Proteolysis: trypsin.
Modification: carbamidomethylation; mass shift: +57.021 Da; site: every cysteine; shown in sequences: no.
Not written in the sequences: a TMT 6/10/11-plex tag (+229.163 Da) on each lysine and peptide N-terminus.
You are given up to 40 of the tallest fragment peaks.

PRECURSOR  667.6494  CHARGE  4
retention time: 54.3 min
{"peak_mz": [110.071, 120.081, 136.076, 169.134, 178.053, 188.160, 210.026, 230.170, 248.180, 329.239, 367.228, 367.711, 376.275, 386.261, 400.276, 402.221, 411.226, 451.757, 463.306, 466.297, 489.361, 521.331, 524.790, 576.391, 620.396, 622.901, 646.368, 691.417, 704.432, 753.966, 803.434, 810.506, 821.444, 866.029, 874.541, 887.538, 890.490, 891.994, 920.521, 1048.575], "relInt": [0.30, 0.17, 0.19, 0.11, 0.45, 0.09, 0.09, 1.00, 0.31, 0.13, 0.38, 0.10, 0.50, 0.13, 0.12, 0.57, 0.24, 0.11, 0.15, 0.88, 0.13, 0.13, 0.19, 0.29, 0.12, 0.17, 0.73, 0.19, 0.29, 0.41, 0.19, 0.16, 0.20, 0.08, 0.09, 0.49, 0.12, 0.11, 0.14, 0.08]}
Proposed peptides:
1) HVPGGGSVQIVYKPVDLSK: 99%
Modifications: only the fixed ones
Formula: C114[13C]12H206N27[15N]3O32
Mass error: -1.6 ppm
Explained intensity: 74%
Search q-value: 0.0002
Protein's organism: Homo sapiens
Neutral mass: 2666.568 Da
Assignments: intact tag 230.170 | b2 466.297 | b7-H2O++ 402.221 | y1 376.275 | y6 887.538 | y9++ 753.966 | b1 367.228 | H immonium 110.071 | y8++ 704.432 | y3 576.391 | b7++ 411.226 | b7 821.444 | b9++ 524.790 | Y immonium 136.076 | y4 691.417 | b7-H2O 803.434 | y7++ 622.901 | y10++ 810.506 | y2 463.306 | b8 920.521 | internal YK 521.331 | internal VYK 620.396 | b8-H2O++ 451.757 | b6++ 367.711 | y11++ 874.541 | b9 1048.575 | y11-NH3++ 866.029